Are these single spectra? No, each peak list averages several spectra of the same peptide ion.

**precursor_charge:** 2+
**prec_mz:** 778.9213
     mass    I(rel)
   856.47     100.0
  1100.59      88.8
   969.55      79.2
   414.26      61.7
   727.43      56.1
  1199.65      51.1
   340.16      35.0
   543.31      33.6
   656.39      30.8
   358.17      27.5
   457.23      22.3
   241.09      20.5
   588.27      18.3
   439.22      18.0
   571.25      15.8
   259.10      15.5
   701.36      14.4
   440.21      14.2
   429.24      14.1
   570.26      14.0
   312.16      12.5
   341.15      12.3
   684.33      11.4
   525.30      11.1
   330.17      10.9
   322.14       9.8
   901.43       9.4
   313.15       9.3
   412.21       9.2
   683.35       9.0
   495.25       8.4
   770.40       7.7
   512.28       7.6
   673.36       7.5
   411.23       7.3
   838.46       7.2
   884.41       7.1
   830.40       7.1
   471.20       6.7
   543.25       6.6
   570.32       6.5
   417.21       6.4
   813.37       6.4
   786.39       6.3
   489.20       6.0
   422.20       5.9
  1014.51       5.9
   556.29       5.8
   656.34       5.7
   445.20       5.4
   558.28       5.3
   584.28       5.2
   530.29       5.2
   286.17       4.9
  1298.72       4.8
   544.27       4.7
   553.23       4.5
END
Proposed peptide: GNSVVMIEALEPVAK
Reliability: secure, 99%
Close rivals: n/a
Mods: none; Theoretical neutral mass: 1555.8280 Da; Bonds covered: 9 of 14
Peak annotations: 856.47: y8; 1100.59: y10; 969.55: y9; 414.26: y4; 727.43: y7; 1199.65: y11; 340.16: b4-H2O; 543.31: y5; 656.39: y6; 358.17: b4; 457.23: b5; 241.09: b3-H2O; 588.27: b6; 439.22: b5-H2O; 571.25: b6-NH3; 259.10: b3; 701.36: b7; 440.21: b5-NH3; 429.24: a5; 570.26: b6-H2O; 684.33: b7-NH3; 525.30: y5-H2O; 330.17: a4; 901.43: b9; 683.35: b7-H2O; 770.40: p-NH3++; 673.36: a7; 838.46: y8-H2O; 884.41: b9-NH3; 830.40: b8; 417.21: int SVVM; 813.37: b8-NH3; 1014.51: b10; 445.20: int MIEA; 286.17: int SVV; 1298.72: y12

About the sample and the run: Taxonomy: Zea mays. Fragmented by CID.